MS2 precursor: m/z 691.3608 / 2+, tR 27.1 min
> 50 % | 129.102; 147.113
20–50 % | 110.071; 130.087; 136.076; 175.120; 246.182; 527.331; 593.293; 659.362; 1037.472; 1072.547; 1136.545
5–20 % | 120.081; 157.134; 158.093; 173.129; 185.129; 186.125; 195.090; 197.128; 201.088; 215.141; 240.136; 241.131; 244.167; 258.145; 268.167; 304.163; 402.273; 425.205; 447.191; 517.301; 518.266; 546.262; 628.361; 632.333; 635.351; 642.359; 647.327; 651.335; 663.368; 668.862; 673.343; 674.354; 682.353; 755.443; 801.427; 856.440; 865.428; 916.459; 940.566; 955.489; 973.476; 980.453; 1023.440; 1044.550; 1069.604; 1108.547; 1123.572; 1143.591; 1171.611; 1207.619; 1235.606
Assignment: RYAM[Oxidation]LVDDGVVK
Confidence: 99%
Alternatives: none
Mods: oxidation on M4; Matched intensity: 55%; Bonds covered: 7 of 11; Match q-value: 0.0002; Neutral mass: 1380.707 Da
Peak labels: y1-18 at 129.10, y1-17 at 130.09, immonium Y at 136.08, y1 at 147.11, y2 at 246.18, y4 at 402.27, y5 at 517.30, y6 at 632.33, b5 at 651.34, parent-64(2+) at 659.36, parent-18(2+) at 682.35, b7-64 at 801.43, b7 at 865.43, b8-64 at 916.46, b9-64 at 973.48, b8 at 980.45, b9 at 1037.47, y10-18 at 1044.55, b10-64 at 1072.55, a10 at 1108.55, b10 at 1136.55, b11-64 at 1171.61, y11-18 at 1207.62, b11 at 1235.61

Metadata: The protein sample was treated with trypsin for digestion. These are HCD spectra.